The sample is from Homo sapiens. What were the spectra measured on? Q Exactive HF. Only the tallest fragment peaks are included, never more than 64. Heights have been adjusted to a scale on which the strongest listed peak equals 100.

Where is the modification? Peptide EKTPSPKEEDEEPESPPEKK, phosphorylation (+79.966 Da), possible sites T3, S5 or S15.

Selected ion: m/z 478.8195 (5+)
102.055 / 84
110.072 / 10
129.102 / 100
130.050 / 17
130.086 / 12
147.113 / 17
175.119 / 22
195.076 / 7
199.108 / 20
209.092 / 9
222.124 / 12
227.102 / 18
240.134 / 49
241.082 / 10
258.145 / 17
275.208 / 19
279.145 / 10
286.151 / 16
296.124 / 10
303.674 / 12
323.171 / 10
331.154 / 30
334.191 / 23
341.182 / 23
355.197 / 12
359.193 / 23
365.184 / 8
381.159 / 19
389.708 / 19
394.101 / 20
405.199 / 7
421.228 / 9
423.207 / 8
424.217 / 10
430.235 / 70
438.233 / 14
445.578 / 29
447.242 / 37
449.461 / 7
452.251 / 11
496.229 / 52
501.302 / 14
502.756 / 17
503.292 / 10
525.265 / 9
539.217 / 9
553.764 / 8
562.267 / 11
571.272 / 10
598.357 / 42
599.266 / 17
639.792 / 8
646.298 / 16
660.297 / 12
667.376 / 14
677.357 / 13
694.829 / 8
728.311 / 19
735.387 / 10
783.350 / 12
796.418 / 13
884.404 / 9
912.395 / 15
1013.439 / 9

Putting the modification on S15 matches y8(3+) at 331.154, y8(2+) at 496.229 and b10(2+) at 571.272; putting it on S5 does not. For y8(3+) at 331.154, b3 at 359.193 and y8(2+) at 496.229, S15 gives a match and placement on T3 gives none. The peptide is EKTPSPKEEDEEPES(ph)PPEKK; the site is S15.

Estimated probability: 99%
Labelled peaks: [(147.11, "y1"), (275.21, "y2"), (501.30, "y4"), (598.36, "y5"), (496.23, "y8(2+)"), (331.15, "y8(3+)"), (258.15, "b2"), (359.19, "b3"), (571.27, "b10(2+)"), (129.10, "y1-18"), (130.09, "y1-17"), (667.38, "y6-98"), (334.19, "y6-98(2+)"), (796.42, "y7-98"), (447.24, "y8-98(2+)"), (240.13, "b2-18"), (341.18, "b3-18"), (438.23, "b4-18"), (525.27, "b5-18"), (562.27, "b10-18(2+)"), (102.06, "a1"), (199.11, "TP internal"), (209.09, "EP-18 internal"), (227.10, "EP internal"), (355.20, "PKE internal"), (394.10, "PES(ph) internal"), (452.25, "PPEK internal"), (599.27, "PKEED internal"), (728.31, "PKEEDE internal")]